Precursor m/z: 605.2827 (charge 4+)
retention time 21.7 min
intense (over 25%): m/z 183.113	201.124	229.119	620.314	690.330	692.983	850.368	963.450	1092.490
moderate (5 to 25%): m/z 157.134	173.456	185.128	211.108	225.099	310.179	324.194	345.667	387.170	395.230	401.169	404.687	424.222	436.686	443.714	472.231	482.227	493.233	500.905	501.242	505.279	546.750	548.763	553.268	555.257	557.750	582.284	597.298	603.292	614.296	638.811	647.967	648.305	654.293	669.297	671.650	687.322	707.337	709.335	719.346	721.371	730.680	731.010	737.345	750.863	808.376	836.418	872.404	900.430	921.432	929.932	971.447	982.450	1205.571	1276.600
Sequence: EVIAM(+15.99)DKDSHALELC(+57.02)HENYK
How sure: secure, 99%
Lower-ranked matches: none found
Formula: C102H160N28O36S2; Theoretical neutral mass: 2417.0991 Da; Mass error: +1.1 ppm; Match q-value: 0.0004; Source protein: Met-10+ like-protein (HMPREF0397_0168, D5RAD3); Taxon: Fusobacterium nucleatum; Order not shown by the fragments: E1-V2, Y19-K20
Assigned peaks:
201.124,a2
690.330,y5
692.983,y17^3+
229.119,b2
850.368,y6
963.450,y7
1092.490,y8
638.811,y10^2+
553.268,y4
324.194,b3-18
1205.571,y9
669.297,y16^3+
424.222,y3
603.292,y9^2+
808.376,y13^2+
929.932,y15^2+
482.227,y7^2+
501.242,y12^3+ 13C
500.905,y12^3+
719.346,b13-18^2+
211.108,b2-18
731.010,y18^3+ 13C
872.404,y14^2+
310.179,y2
225.099,int SH
395.230,b4-18
750.863,y12^2+
546.750,y8^2+
1276.600,y10
900.430,b8-18
345.667,y5^2+
921.432,y15-17^2+
730.680,y18^3+
707.337,y11^2+

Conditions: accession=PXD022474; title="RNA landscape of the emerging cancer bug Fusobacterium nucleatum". The biological material was derived from Fusobacterium nucleatum subsp. nucleatum ATCC 23726. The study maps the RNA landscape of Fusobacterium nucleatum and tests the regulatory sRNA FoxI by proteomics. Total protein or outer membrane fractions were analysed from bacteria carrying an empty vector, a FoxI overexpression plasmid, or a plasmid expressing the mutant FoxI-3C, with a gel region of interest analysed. Experimental condition: strain: ATCC 23726. Digestion was done with trypsin. Data were collected with HCD fragmentation on Orbitrap Fusion.